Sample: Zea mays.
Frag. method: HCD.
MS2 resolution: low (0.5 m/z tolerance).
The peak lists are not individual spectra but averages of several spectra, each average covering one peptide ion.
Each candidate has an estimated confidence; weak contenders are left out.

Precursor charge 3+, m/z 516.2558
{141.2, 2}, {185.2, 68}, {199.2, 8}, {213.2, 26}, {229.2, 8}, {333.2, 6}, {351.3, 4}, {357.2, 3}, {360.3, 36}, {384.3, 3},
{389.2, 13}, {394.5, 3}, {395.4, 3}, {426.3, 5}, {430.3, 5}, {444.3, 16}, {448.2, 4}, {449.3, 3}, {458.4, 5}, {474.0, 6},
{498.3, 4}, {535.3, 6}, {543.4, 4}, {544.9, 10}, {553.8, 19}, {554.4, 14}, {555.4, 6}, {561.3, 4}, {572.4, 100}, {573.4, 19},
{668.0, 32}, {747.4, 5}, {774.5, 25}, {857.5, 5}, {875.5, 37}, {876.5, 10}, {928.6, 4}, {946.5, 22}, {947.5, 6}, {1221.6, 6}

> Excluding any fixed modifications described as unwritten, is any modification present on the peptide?
Yes: carbamidomethylation on C5.

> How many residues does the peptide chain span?
Its length is 14 residues.

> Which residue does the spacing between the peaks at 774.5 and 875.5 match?
The separation is 101.0, consistent with threonine (T) at residue mass 101.0.

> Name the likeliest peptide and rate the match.
VLLDC(cam)ATSDPDGRK, probability 0.99

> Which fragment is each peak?
360.3: y3, 572.4: y5, 774.5: y7, 875.5: y8, 946.5: y9, 474.0: y9++, 553.8: y10++, 1221.6: y11, 668.0: y12++, 213.2: b2, 458.4: y4-NH3, 857.5: y8-H2O, 928.6: y9-H2O, 544.9: y10-H2O++, 185.2: a2, 876.5: y8 M+1, 947.5: y9 M+1

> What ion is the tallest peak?
The ion y5 gives the peak at m/z 572.4; it corresponds to the last 5 residues (PDGRK), charge 1+.